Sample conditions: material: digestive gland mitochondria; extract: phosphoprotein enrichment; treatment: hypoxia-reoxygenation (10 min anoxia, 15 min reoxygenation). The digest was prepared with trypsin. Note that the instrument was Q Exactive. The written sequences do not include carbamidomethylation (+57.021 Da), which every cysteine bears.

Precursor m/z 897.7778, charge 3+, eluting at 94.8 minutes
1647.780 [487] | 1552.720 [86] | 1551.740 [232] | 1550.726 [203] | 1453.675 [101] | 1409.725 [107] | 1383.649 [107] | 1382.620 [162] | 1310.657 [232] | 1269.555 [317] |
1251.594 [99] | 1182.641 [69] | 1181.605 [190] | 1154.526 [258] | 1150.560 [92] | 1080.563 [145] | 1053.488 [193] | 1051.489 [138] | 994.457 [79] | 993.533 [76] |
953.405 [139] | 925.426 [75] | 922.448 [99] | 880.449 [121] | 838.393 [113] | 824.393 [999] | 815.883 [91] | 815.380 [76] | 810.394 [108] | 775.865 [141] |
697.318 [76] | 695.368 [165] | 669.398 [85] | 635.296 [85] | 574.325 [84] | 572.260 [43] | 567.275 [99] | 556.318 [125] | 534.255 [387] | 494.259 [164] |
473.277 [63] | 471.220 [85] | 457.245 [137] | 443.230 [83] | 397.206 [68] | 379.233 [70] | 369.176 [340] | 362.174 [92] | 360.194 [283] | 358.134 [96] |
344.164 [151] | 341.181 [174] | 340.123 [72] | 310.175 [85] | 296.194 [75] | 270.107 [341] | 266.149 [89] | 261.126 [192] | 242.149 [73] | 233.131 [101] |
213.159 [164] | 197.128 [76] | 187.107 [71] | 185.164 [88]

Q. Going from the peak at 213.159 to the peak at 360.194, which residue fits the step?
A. The gap amounts to 147.035; the matching residue is methionine (M) with oxidation at residue mass 147.035.

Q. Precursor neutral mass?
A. Take the m/z, subtract 1.00728, multiply what remains by 3, and you get 2690.312 Da.

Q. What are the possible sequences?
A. VLM[Oxidation]LTLQNDPPALDTGADDKEQYK
Match probability: 99%
Next best: n/a

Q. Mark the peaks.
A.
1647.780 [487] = y15 | 1552.720 [86] = ? | 1551.740 [232] = y14+i | 1550.726 [203] = y14 | 1453.675 [101] = y13 | 1409.725 [107] = ? | 1383.649 [107] = ? | 1382.620 [162] = ? | 1310.657 [232] = ? | 1269.555 [317] = y11 |
1251.594 [99] = ? | 1182.641 [69] = ? | 1181.605 [190] = ? | 1154.526 [258] = y10 | 1150.560 [92] = ? | 1080.563 [145] = ? | 1053.488 [193] = y9 | 1051.489 [138] = ? | 994.457 [79] = ? | 993.533 [76] = ? |
953.405 [139] = ? | 925.426 [75] = y7 | 922.448 [99] = ? | 880.449 [121] = ? | 838.393 [113] = ? | 824.393 [999] = y15^2 | 815.883 [91] = y15-17^2 | 815.380 [76] = ? | 810.394 [108] = y6 | 775.865 [141] = y14^2 |
697.318 [76] = ? | 695.368 [165] = y5 | 669.398 [85] = b6-18 | 635.296 [85] = ? | 574.325 [84] = b5 | 572.260 [43] = ? | 567.275 [99] = y4 | 556.318 [125] = b5-18 | 534.255 [387] = ? | 494.259 [164] = PPALD internal |
473.277 [63] = b4 | 471.220 [85] = LQND internal | 457.245 [137] = ? | 443.230 [83] = ? | 397.206 [68] = PALD internal | 379.233 [70] = PPAL internal | 369.176 [340] = ? | 362.174 [92] = M[Oxidation]LT internal | 360.194 [283] = b3 | 358.134 [96] = QND internal |
344.164 [151] = M[Oxidation]LT-18 internal | 341.181 [174] = ? | 340.123 [72] = ? | 310.175 [85] = y2 | 296.194 [75] = b3-64 | 270.107 [341] = ? | 266.149 [89] = PPA internal | 261.126 [192] = LM[Oxidation] internal | 242.149 [73] = LQ internal | 233.131 [101] = LM[Oxidation]-28 internal |
213.159 [164] = b2 | 197.128 [76] = ? | 187.107 [71] = ? | 185.164 [88] = a2

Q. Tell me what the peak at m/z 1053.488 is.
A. What appears at m/z 1053.488 is y9, namely the last 9 residues (GADDKEQYK), charge 1+.